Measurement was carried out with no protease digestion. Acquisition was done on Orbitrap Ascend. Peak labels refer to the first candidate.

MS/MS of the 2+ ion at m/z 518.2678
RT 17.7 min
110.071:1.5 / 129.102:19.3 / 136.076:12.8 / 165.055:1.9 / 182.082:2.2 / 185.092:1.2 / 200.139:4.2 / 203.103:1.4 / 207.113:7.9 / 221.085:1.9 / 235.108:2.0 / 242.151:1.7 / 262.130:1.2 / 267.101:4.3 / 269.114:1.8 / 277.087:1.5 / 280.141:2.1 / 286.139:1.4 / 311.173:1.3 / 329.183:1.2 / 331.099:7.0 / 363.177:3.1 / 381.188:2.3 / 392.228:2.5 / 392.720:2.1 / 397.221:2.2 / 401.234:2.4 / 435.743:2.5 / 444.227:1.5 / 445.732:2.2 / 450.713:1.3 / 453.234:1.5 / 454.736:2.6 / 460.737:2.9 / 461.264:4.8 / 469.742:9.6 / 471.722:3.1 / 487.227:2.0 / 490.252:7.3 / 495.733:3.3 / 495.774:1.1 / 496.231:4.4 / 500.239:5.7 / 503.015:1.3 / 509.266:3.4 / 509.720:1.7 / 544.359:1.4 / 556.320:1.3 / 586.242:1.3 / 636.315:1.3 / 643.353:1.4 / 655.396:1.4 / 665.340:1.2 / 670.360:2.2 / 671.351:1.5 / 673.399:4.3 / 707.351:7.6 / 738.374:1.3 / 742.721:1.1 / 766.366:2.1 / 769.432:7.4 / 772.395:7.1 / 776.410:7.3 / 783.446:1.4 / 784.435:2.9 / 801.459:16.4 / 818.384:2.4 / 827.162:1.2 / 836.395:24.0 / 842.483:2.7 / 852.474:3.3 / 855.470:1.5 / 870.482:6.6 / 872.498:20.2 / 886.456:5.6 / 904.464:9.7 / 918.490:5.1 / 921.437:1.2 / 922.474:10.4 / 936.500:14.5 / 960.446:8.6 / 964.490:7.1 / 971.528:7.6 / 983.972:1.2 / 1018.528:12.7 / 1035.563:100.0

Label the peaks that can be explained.
200.14 → b2
203.10 → y2-CH4SO
267.10 → y2
311.17 → b3-H2O
329.18 → b3
435.74 → b8++
509.27 → precursor-H2O++
556.32 → b5
636.32 → y5
643.35 → y6-CH4SO
670.36 → b6
707.35 → y6
769.43 → b7
772.40 → y7-CH4SO
818.38 → y7-H2O
836.40 → y7
842.48 → a8
852.47 → b8-H2O
870.48 → b8
964.49 → y8

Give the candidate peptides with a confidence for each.
AKEARNVTM[+15.9949]
Reliability: 99%

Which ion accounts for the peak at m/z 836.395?
At m/z 836.395 the ion is y7, which denotes the last 7 residues (EARNVTM), charge 1+.

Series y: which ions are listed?
y2, y5, y6, y7 and y8.